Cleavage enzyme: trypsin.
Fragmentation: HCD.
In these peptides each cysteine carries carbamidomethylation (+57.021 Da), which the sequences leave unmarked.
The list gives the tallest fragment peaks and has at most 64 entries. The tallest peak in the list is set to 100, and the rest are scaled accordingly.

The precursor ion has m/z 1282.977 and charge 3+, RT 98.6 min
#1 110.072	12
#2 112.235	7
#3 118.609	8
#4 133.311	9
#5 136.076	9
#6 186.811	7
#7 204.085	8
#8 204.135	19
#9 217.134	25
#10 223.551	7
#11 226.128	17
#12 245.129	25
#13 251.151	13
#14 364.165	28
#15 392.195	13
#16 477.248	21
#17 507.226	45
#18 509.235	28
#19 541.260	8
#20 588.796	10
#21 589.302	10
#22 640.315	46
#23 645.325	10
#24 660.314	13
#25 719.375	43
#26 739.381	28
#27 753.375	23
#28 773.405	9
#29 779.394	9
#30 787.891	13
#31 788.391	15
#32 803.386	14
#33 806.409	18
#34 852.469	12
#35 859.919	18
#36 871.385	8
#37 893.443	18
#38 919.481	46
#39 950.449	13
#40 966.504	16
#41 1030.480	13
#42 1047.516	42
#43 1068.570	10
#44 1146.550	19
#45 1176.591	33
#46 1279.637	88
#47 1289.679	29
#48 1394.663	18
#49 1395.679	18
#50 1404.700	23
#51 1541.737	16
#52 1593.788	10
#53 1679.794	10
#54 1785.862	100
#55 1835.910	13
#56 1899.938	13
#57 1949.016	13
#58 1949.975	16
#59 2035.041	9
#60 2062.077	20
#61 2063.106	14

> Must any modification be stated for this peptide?
No.

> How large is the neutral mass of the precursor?
3845.909 Da = 3 × (m/z − 1.00728).

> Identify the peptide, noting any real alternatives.
1. HLEEPLSLQELDTSSGVLLPFFDPDTNIVYLCGK (prob. 99%)

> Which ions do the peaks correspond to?
110.072 (immonium H) | 136.076 (immonium Y) | 204.135 (y_2) | 217.134 (internal-PF-CO) | 245.129 (internal-PF) | 251.151 (b_2) | 364.165 (y_3) | 392.195 (internal-PFF) | 477.248 (y_4) | 507.226 (internal-PFFD) | 509.235 (b_4) | 541.260 (internal-PDTNI) | 588.796 (b_10++) | 589.302 (b_10++ isotope) | 640.315 (y_5) | 719.375 (b_6) | 739.381 (y_6) | 753.375 (b_13++) | 787.891 (b_14-H2O++) | 788.391 (b_7-H2O) | 806.409 (b_7) | 852.469 (y_7) | 859.919 (b_16-H2O++) | 893.443 (y_15++) | 919.481 (b_8) | 966.504 (y_8) | 1176.591 (b_10) | 1279.637 (y_11) | 1289.679 (b_11) | 1394.663 (y_12) | 1404.700 (b_12) | 1541.737 (y_13) | 1679.794 (b_15) | 1785.862 (y_15) | 1835.910 (b_17) | 1949.016 (b_18) | 2062.077 (b_19)

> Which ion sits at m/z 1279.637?
The m/z 1279.637 peak is y_11, meaning the last 11 residues (PDTNIVYLCGK), charge 1+.